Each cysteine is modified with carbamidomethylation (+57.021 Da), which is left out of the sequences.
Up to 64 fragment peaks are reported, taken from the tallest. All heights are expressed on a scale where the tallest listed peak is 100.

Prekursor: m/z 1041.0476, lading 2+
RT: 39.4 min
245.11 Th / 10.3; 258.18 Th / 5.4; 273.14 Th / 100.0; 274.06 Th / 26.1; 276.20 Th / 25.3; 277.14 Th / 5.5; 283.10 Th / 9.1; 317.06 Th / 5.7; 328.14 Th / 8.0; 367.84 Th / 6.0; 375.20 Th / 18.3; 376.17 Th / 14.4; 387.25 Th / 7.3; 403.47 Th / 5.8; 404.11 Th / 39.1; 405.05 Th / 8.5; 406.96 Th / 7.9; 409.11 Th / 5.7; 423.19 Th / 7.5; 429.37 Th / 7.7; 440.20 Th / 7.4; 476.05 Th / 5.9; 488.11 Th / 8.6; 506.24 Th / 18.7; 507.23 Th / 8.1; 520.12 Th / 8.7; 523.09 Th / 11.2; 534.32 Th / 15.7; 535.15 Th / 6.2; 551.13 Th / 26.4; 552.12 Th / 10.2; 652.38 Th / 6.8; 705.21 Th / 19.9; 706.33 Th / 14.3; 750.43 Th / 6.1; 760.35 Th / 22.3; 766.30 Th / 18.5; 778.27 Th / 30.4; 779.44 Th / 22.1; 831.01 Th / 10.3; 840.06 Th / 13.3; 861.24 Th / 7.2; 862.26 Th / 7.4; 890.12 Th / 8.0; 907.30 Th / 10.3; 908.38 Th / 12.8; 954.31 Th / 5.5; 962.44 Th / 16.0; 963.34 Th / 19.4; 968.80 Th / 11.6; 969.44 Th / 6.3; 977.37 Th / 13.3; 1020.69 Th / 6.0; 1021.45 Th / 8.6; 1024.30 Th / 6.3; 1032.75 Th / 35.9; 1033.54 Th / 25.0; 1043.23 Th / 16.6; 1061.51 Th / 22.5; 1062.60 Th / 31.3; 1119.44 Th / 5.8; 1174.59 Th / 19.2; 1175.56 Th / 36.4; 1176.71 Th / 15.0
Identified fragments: 245.11 a3, 258.18 y2-H2O, 273.14 b3, 276.20 y2, 404.11 b4, 405.05 b4 isotope, 423.19 y3, 520.12 y4-NH3, 523.09 a5, 551.13 b5, 552.12 b5 isotope, 652.38 y11++, 705.21 y6, 750.43 a7, 760.35 b7-H2O, 778.27 b7, 907.30 b8, 962.44 y8, 1061.51 y9, 1119.44 b10, 1174.59 y10
Proposed peptide: SGQMFKVEIVTRPANFEK
How sure: 0.99
Monoisotopic mass: 2080.0775 Da
Matched intensity: 43%
Bond coverage: 10 of 17
Protein match: Nitrogen regulatory PII-like protein (nrgB, Q07428)
Position in protein: 2-19
Taxon: Bacillus subtilis

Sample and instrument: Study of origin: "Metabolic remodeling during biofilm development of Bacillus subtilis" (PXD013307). The sample analysed here came from Bacillus subtilis subsp. subtilis NCIB 3610 = ATCC 6051 = DSM 10. Experimental condition: strain: NCIB 3610; material: pellicle biofilm cells; time: 32 h. Protease for the digest: trypsin. These are HCD spectra. Fragments were measured at unit resolution, so match them within 0.5 m/z.